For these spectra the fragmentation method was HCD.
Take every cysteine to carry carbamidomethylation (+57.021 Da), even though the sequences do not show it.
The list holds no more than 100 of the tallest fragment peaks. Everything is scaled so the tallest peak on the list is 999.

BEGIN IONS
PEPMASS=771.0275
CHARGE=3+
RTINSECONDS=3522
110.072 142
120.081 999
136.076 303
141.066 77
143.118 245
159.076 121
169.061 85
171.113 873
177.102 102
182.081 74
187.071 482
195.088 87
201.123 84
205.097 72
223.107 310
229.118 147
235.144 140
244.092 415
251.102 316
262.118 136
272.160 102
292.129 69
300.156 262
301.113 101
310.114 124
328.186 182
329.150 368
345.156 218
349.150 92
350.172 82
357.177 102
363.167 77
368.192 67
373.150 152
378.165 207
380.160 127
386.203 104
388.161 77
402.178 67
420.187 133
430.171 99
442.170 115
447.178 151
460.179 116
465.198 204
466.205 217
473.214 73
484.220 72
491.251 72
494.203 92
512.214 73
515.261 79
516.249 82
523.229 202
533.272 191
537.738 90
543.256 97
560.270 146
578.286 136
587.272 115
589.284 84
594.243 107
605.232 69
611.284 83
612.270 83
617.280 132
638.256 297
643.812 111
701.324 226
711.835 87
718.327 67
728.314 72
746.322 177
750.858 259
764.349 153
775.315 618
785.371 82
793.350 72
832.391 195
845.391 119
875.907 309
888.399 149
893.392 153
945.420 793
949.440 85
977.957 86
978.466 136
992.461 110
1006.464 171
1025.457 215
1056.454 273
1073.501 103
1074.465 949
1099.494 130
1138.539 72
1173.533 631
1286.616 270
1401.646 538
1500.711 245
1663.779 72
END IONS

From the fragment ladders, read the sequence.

Charge 3+ and m/z 771.0275 put the neutral mass of the precursor at 2310.061 Da.

y series (read from the C-terminus; start 19.018, water plus a proton):
y1 182.081: +163.063 = Y
y2 329.150: +147.069 = F
y3 466.205: +137.055 = H
y4 523.229: +57.024 = G
y5 638.256: +115.027 = D
y6 775.315: +137.059 = H
y7 888.399: +113.084 = L/I
y8 945.420: +57.021 = G
y9 1074.465: +129.045 = E
y10 1173.533: +99.068 = V
y11 1286.616: +113.083 = L/I
y12 1401.646: +115.030 = D
y13 1500.711: +99.065 = V
y14 1663.779: +163.068 = Y
Difference between MH+ and the last y ion: 647.29 = a gap of unknown composition

b ions read from the N-terminal end; the starting point is a proton (1.007):
b2 171.113: +170.106 = a gap, perhaps A + V, or G + L/I
b3 300.156: +129.043 = E
b4 357.177: +57.021 = G
b 1025.457: +668.280 = a gap of unknown composition
b 1138.539: +113.082 = L/I

The complement of y 1663.779 lies 291.12 from b 357.177: a gap, perhaps Q + Y

Together the steps give <gap 170.106>EG<gap 291.12>YVDLVEGLHDGHFY, with each open stretch written as its mass. Each L may be isoleucine.

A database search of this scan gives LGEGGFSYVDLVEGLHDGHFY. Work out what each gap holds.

The gap of 170.106 is LG, calculated 170.106.
The gap of 291.12 is GFS, calculated 291.122.
Total: 2310.059 Da calculated, 2310.061 Da from the precursor.

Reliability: high
Fragment matches: immonium H = 110.07, immonium F = 120.08, immonium Y = 136.08, a2 = 143.12, int. GE-CO = 159.08, int. GE-H2O = 169.06, b2 = 171.11, int. GF-CO = 177.10, y1 = 182.08, int. GE = 187.07, int. GH = 195.09, int. DL-CO = 201.12, int. GF = 205.10, int. SY-CO = 223.11, int. DL = 229.12, int. GEG = 244.09, int. SY = 251.10, y4(2+) = 262.12, a3 = 272.16, int. GFS = 292.13, b3 = 300.16, int. GEGG = 301.11, int. HDG = 310.11, int. VDL = 328.19, y2 = 329.15, int. GGFS = 349.15, int. SYV = 350.17, b4 = 357.18, int. YVD = 378.17, y6(2+) = 388.16, int. SYVD = 465.20, y3 = 466.21, y8(2+) = 473.21, int. YVDL = 491.25, y4 = 523.23, y9(2+) = 537.74, b6-H2O = 543.26, y10(2+) = 587.27, y5 = 638.26, y11(2+) = 643.81, y12(2+) = 701.32, y13(2+) = 750.86, y6 = 775.32, b8-H2O = 793.35, y14(2+) = 832.39, y15(2+) = 875.91, y7 = 888.40, y8 = 945.42, y16(2+) = 949.44, y17(2+) = 977.96, y17(2+) iso1 = 978.47, y18(2+) = 1006.46, b10 = 1025.46, y9-H2O = 1056.45, y9 = 1074.47, y20(2+) = 1099.49, b11 = 1138.54, y10 = 1173.53, y11 = 1286.62, y12 = 1401.65, y13 = 1500.71, y14 = 1663.78